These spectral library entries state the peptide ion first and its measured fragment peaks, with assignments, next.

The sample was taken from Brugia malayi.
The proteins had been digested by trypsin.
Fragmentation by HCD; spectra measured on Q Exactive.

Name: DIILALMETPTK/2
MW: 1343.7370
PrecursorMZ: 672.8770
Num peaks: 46
102.165 6
104.358 6
110.071 8
120.080 15
125.923 6
129.101 29 y1-H2O
136.075 6
141.101 10
147.112 26 y1
156.712 7
157.132 9 internal LA-CO
157.543 7
159.026 6
185.127 8 internal LA
199.106 8 internal TP
201.122 100 a2
202.928 6
213.083 6
223.332 7
229.117 68 b2
239.571 7
244.091 8
248.158 26 y2
282.141 8
284.949 6
301.480 6
342.200 37 b3
345.209 44 y3
413.237 10
446.258 15 y4
449.842 6
455.645 7
461.099 6
492.751 8
526.318 16 b5
546.790 7
584.790 7
629.155 7
639.399 11 b6
706.335 10 y6
819.419 32 y7
890.455 26 y8
935.041 9
1003.535 25 y9
1041.864 8
1082.239 7
Confidence: confident

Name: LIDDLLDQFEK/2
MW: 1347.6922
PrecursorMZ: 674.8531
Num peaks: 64
101.071 3 imm Q
102.055 15 imm E
104.541 2
106.050 20
112.027 3
120.080 18 imm F
129.102 10 y1-H2O
130.085 3 y1-NH3
133.042 3
136.075 15
136.618 3
147.112 12 y1
150.438 2
155.082 3
159.076 3
159.091 4
164.547 2
177.086 11
185.408 3
199.180 100 a2
201.086 3
201.122 21 internal ID-CO
205.097 5
211.636 2
227.174 31 b2
229.118 13 internal ID
231.060 3 internal DD
243.132 4
244.092 10 internal DQ
250.160 3
258.143 4 y2-H2O
263.137 3
270.106 2
276.153 4 y2
277.118 4 internal FE
290.561 3
294.555 3
296.105 20
298.099 5
306.088 3
324.100 20
326.096 3
342.201 11 b3
344.144 22 internal IDD
358.159 6
390.200 3 y6^2
411.222 4
423.222 12 y3
437.183 5
457.226 20 b4
522.310 3
534.251 4 y4-NH3
551.279 10 y4
566.223 4
570.311 4 b5
666.304 19 y5
744.529 3
779.391 19 y6
892.474 6 y7
928.388 6
1007.494 6 y8
1042.482 5
1122.526 61 y9
1235.605 5 y10
Confidence: confident